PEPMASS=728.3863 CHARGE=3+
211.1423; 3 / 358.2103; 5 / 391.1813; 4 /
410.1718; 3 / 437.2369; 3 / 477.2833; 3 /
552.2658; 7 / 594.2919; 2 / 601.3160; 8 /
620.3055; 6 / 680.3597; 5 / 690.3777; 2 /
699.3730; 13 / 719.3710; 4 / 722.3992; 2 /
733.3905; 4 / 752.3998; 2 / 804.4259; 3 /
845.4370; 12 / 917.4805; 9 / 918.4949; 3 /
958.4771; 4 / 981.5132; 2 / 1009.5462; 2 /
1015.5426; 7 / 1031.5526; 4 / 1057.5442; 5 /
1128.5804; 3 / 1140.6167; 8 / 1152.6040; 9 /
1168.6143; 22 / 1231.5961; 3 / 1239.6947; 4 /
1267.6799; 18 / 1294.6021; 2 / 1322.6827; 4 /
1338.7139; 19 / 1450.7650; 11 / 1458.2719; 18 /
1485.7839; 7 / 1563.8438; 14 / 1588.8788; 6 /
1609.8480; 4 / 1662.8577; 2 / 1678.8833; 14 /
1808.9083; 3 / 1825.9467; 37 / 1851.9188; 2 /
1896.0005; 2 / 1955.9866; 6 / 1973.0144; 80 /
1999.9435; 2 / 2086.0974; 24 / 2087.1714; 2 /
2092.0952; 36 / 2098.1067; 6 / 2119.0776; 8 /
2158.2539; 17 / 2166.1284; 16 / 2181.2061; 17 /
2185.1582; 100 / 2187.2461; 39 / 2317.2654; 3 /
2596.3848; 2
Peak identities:
391.1813	y3
601.3160	y5
845.4370	y7
1015.5426	y9
1152.6040	y10
1450.7650	y13
1563.8438	y14
1678.8833	y15
1825.9467	y16
1973.0144	y17
2086.0974	y18
211.1423	b2
358.2103	b3
620.3055	b5
733.3905	b6
804.4259	b7
1031.5526	b9
1168.6143	b10
1267.6799	b11
1338.7139	b12
1485.7839	b13
680.3597	y6-H2O
1808.9083	y16-NH3
1955.9866	y17-NH3
1662.8577	b15-NH3
1140.6167	a10
410.1718	int. FFD
437.2369	int. PPLE
552.2658	int. PPLED
Suggested sequence: PLFFDLALNHVAFPPLEDK
Confidence: 0.99
Calculated monoisotopic mass: 2182.1463 Da | Error: -4.2 ppm | Matched intensity: 50% | Bonds covered: 14 of 18 | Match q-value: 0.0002 | Source protein: Signal recognition particle subunit SRP68 (Srp68, Q8BMA6) | Neutral mass: 2182.137 Da | Order not fixed by the main ion series: L8-N9, P15-L16, E17-K19

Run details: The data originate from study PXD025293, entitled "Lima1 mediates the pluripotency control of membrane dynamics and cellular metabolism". Species: Mus musculus. Sample details: treatment: proximity-dependent biotinylation of Lima1 interactors; extract: anti-biotin antibody enrichment of biotinylated peptides. Proteins were digested with trypsin. What were the spectra measured on? timsTOF Pro. Where isotope peaks gave a fragment's charge, it was converted to its singly charged m/z.